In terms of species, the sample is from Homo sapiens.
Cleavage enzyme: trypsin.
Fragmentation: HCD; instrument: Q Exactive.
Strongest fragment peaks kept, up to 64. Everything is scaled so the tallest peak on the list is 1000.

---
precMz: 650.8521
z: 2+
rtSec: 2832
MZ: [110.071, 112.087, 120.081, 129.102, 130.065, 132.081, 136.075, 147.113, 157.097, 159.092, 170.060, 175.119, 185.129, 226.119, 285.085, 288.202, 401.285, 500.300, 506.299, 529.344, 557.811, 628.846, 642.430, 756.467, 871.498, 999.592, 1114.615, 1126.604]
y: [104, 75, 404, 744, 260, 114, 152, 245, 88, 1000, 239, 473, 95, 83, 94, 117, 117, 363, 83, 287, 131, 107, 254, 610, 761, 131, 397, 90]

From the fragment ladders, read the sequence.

The precursor, m/z 650.8521 with charge state 2+, has neutral mass 1299.690 Da.

In the y series, reading runs from the C-terminus and begins at water plus a proton (19.018):
y1 175.119: +156.101 = R
y2 288.202: +113.083 = L/I
y3 401.285: +113.083 = L/I
y4 529.344: +128.059 = Q
y5 642.430: +113.086 = L/I
y6 756.467: +114.037 = N
y7 871.498: +115.031 = D
y8 999.592: +128.094 = K
y9 1114.615: +115.023 = D
Remaining mass between the last y ion and MH+: 186.08 = W

For the matched peptide, WDKDNLQILR, the calculated mass is 1299.694 Da. The masses do not tell L from I, so that choice is not read from the ladders.

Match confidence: 0.99
Peak labels: {"159.092": "imm(W)", "871.498": "y7", "756.467": "y6", "175.119": "y1", "1114.615": "y9", "500.300": "y8²⁺", "529.344": "y4", "642.430": "y5", "999.592": "y8", "557.811": "y9²⁺", "288.202": "y2", "401.285": "y3", "1126.604": "b9", "112.087": "imm(R-NH3)"}